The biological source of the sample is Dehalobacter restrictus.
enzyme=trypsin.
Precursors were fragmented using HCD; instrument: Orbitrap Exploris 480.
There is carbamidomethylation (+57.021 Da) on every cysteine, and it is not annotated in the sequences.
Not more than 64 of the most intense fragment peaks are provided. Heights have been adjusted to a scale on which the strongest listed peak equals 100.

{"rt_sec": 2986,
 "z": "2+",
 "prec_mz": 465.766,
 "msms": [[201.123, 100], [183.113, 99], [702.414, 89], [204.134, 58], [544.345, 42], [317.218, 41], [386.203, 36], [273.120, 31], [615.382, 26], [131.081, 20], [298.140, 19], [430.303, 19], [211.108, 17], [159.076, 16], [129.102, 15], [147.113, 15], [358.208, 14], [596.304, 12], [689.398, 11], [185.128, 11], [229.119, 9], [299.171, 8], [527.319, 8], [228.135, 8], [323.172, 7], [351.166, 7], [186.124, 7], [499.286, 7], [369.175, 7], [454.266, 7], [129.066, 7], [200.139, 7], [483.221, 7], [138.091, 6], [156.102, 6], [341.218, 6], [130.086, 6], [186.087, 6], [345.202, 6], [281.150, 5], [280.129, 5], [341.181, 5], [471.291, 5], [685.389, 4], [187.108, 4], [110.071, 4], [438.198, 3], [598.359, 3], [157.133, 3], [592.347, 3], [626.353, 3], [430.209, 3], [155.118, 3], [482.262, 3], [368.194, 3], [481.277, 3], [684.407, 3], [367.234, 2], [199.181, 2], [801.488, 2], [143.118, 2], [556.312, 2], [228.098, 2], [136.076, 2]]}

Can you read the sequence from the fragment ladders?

The neutral mass calculated from the precursor m/z 465.766 and charge 2+ is 929.517 Da.

y ladder as read from the C-terminus, with water plus a proton (19.018) as the base:
y1 147.113: +128.095 = K
y2 204.134: +57.021 = G
y3 317.218: +113.084 = L/I
y4 430.303: +113.085 = L/I
y5 544.345: +114.042 = N
y6 615.382: +71.037 = A
y7 702.414: +87.032 = S
y8 801.488: +99.074 = V
Interval from the last y ion to the full peptide (MH+): 129.04 = E

Peptide: EVSANLLGK | calculated mass: 929.518 Da. Note that the steps do not separate L from I.

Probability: 99%
Peak labels: y1-18 129.102, y1-17 130.086, SA-28 internal 131.081, y1 147.113, SA internal 159.076, AN internal 186.087, y2-18 186.124, y2-17 187.108, NL-28 internal 200.139, a2 201.123, y2 204.134, b2-18 211.108, NL internal 228.135, b2 229.119, SAN internal 273.120, b3-18 298.140, ANL internal 299.171, y3 317.218, NLL internal 341.218, b4-18 369.175, SANL internal 386.203, y4 430.303, b5-18 483.221, y5-17 527.319, y5 544.345, b6-18 596.304, y6-17 598.359, y6 615.382, y7-18 684.407, y7-17 685.389, y7 702.414, y8 801.488